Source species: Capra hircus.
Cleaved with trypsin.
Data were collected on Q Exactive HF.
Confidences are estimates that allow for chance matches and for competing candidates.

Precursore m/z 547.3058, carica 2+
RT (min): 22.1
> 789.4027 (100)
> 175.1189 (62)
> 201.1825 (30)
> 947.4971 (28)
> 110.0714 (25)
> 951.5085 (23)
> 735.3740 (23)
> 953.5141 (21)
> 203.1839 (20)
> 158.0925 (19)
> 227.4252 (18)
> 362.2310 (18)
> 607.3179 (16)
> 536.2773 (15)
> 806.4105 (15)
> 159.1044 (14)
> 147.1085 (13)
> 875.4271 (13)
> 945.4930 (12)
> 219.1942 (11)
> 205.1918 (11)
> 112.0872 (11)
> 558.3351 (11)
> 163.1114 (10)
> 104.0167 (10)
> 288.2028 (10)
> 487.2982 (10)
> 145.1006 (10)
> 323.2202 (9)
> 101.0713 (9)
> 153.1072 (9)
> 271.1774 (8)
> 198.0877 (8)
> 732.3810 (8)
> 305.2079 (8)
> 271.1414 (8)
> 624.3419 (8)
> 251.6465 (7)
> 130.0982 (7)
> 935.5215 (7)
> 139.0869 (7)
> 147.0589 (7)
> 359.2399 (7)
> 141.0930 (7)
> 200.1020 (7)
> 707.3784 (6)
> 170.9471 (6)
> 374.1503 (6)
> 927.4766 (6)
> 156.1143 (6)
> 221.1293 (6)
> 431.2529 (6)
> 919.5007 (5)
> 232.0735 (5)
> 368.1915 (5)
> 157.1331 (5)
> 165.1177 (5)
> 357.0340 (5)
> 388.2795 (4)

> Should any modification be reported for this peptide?
Yes. Mods: an iTRAQ 8-plex tag on the N-terminus and propionamide on C2.

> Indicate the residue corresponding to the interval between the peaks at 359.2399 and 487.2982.
The peaks are 128.0583 apart, matching glutamine (Q) with residue mass 128.0586.

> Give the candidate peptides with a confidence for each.
* [iTRAQ8plex]-GC[Propionamide]AQALR (probable)

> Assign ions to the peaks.
175.1189 y1+, 288.2028 y2+, 359.2399 y3+, 487.2982 y4+, 558.3351 y5+, 732.3810 y6+, 362.2310 b1+, 536.2773 b2+, 607.3179 b3+, 735.3740 b4+, 806.4105 b5+, 919.5007 b6+, 158.0925 y1-NH3+, 271.1774 y2-NH3+, 707.3784 a4+, 271.1414 internal AQA, 374.1503 internal C[Propionamide]AQ, 101.0713 immonium Q, 112.0872 immonium R-NH3